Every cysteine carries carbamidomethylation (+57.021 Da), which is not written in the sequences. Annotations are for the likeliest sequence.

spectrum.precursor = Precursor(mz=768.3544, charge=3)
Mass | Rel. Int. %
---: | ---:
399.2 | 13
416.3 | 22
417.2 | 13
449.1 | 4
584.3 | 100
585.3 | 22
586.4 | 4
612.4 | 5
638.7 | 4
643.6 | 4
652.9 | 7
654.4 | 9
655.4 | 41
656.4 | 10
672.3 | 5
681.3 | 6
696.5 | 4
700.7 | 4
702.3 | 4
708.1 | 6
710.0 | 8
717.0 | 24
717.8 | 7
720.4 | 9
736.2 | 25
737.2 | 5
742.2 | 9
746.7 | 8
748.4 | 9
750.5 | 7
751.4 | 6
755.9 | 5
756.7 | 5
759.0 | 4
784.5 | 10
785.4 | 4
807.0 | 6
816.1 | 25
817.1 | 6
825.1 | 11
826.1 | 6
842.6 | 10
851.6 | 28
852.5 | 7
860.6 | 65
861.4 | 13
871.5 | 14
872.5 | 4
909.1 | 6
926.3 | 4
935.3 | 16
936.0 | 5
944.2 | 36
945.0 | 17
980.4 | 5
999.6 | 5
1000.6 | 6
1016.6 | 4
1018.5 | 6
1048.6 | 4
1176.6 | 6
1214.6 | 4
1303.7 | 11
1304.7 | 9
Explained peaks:
y4 416.3
y6 584.3
y7 655.4
y8 784.5
y9 871.5
y11 999.6
y22(2+) 944.2
b9 672.3
b13 1018.5
b15 1176.6
b17(2+) 652.9
b19(2+) 717.0
b21(2+) 825.1
b22(2+) 860.6
b23(2+) 909.1
b9-18 654.4
b13-18 1000.6
b22-18(2+) 851.6
b6-18 or y4-17 399.2
y6 iso1 585.3
y7 iso1 656.4
y8 iso1 785.4
y9 iso1 872.5
First choice: GGSGSAPSASTSASAGAGASEAPAPSGR
How sure: 90%
PTMs: none
Molecular formula: C90H147N31O40
Calculated mass: 2302.0422 Da
Explained intensity: 59%
Organism: Chlamydomonas reinhardtii
Precursor neutral mass: 2302.041 Da

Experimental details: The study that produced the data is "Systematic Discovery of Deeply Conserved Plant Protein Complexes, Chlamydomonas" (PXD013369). Sample origin: Chlamydomonas reinhardtii. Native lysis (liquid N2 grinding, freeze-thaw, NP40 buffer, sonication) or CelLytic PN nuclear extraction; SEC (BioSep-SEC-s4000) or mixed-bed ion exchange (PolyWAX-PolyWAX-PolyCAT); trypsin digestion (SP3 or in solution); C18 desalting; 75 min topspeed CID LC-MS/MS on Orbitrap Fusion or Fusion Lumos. Experimental condition: run type: fraction series; strain: UTEX 2337 (cell wall-less); material: whole cells; extract: nuclear extract (CelLytic PN kit); method: size exclusion fractionation (BioSep-SEC-s4000), Orbitrap Fusion; fraction: 27. Digest: trypsin. Fragment m/z values are accurate only to about 0.5.